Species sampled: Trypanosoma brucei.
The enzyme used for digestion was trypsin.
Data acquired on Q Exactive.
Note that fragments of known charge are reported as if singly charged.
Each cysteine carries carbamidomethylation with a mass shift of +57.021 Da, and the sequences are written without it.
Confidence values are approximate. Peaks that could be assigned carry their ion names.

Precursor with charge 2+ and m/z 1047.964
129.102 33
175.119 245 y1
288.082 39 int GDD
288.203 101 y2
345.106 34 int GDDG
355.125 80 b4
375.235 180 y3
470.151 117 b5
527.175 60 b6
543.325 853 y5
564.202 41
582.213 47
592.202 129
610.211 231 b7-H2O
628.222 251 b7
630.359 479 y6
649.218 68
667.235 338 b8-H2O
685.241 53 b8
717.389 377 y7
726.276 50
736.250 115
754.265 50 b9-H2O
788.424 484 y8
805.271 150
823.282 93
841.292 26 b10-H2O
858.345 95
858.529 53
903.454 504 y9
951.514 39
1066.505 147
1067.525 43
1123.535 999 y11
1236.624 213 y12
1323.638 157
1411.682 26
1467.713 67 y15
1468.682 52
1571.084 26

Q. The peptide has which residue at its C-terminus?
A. It is arginine (R).

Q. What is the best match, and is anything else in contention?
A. [-17.0265]-QAGDDGTGSSLGYDASSPASLR (99%)